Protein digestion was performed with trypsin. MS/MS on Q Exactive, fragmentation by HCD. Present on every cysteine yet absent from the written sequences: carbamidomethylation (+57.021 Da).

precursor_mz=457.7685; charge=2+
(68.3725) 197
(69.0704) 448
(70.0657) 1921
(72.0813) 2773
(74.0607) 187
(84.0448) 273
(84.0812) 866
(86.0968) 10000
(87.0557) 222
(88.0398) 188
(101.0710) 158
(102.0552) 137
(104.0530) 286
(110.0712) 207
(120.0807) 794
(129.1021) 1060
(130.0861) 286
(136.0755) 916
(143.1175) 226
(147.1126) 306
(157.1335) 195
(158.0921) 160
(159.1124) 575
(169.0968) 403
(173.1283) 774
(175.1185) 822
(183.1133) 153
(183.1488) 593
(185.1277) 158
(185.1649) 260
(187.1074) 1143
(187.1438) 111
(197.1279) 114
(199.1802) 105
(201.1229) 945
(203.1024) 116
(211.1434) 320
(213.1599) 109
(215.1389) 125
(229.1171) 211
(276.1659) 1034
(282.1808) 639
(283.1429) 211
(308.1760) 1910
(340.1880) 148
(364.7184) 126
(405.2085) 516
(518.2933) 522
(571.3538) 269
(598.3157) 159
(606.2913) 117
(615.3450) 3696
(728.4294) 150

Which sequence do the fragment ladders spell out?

The precursor is at m/z 457.7685, its charge is 2+, and its neutral mass is 913.522 Da.

The y ions, taken from the C-terminus, build up from water plus a proton (19.018):
y1 175.1185: +156.1007 = R
y2 276.1659: +101.0474 = T
y3 405.2085: +129.0426 = E
y4 518.2933: +113.0848 = L/I
y5 615.3450: +97.0517 = P
y6 728.4294: +113.0844 = L/I
From the final y ion to the whole peptide (MH+): 186.10 = a gap that could be S + V

Together the steps give [186.10]LPLETR, with each open stretch written as its mass. Read L as L or I.

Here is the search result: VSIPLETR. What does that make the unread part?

The gap of 186.10 is VS, calculated 186.100.
The peptide's calculated mass is 913.523 Da.

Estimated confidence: near certain, 99%
Fragment ions: 70.0657: imm(P); 72.0813: imm(V); 74.0607: imm(T); 84.0448: imm(E-H2O); 86.0968: imm(L/I); 102.0552: imm(E); 158.0921: y(1)-NH3; 159.1124: a(2); 169.0968: b(2)-H2O; 173.1283: SI-CO internal; 175.1185: y(1); 183.1133: SI-H2O internal; 183.1488: IP-CO internal; 187.1074: b(2); 201.1229: SI internal; 211.1434: IP internal; 276.1659: y(2); 282.1808: b(3)-H2O; 308.1760: y(5)++; 340.1880: PLE internal; 364.7184: y(6)++; 405.2085: y(3); 518.2933: y(4); 598.3157: y(5)-NH3; 615.3450: y(5); 728.4294: y(6)